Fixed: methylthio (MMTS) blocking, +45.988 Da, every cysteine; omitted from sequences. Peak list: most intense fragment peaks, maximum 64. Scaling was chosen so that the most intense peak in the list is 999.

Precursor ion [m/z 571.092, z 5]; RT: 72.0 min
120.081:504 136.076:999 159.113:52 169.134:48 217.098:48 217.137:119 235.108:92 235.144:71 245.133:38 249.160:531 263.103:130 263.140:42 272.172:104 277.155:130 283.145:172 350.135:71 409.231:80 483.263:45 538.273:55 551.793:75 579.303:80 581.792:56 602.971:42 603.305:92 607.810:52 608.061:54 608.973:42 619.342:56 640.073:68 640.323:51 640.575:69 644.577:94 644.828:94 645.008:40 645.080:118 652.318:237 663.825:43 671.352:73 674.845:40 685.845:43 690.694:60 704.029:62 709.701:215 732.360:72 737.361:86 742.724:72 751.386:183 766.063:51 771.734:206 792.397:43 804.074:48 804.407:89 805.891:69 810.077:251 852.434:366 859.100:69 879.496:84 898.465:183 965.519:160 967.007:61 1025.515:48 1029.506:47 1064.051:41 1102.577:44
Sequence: LYFDSVGHYSRPDVLHLTVNEHPR
Probability correct: 99%
Modified residues: none | Formula: C129H191N37O37 | Calculated mass: 2850.4202 Da | Share of listed intensity explained: 65% | Cleavages seen: 15 of 23 | Observed mass: 2850.424 Da | Stretches of unproven order: L1-Y2, Y9-L15, P23-R24
Interpreted peaks:
120.081 504 immonium F
136.076 999 immonium Y
159.113 52 unknown
169.134 48 unknown
217.098 48 unknown
217.137 119 unknown
235.108 92 int. FD-CO
235.144 71 unknown
245.133 38 unknown
249.160 531 a2
263.103 130 int. FD
263.140 42 unknown
272.172 104 y2
277.155 130 b2
283.145 172 unknown
350.135 71 int. FDS
409.231 80 y3
483.263 45 y8^2
538.273 55 y4
551.793 75 y9^2
579.303 80 unknown
581.792 56 unknown
602.971 42 unknown
603.305 92 unknown
607.810 52 unknown
608.061 54 unknown
608.973 42 unknown
619.342 56 unknown
640.073 68 unknown
640.323 51 unknown
640.575 69 unknown
644.577 94 unknown
644.828 94 unknown
645.008 40 y16^3
645.080 118 unknown
652.318 237 y5
663.825 43 unknown
671.352 73 unknown
674.845 40 unknown
685.845 43 unknown
690.694 60 y17^3
704.029 62 unknown
709.701 215 y18^3
732.360 72 unknown
737.361 86 unknown
742.724 72 y19^3
751.386 183 y6
766.063 51 unknown
771.734 206 y20^3
792.397 43 unknown
804.074 48 unknown
804.407 89 unknown
805.891 69 unknown
810.077 251 y21^3
852.434 366 y7
859.100 69 y22^3
879.496 84 unknown
898.465 183 unknown
965.519 160 y8
967.007 61 y16^2
1025.515 48 unknown
1029.506 47 unknown
1064.051 41 y18^2
1102.577 44 y9

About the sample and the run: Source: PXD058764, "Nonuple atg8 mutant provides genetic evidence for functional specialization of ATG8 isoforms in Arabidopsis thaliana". The sample originates from Arabidopsis thaliana. Sample details: strain: Col-0; material: seedlings, 7-day-old; extract: streptavidin pull-down of biotinylated proteins, on-bead trypsin digest. Proteins were cut into peptides with trypsin. Acquired on Orbitrap Exploris 480 with HCD.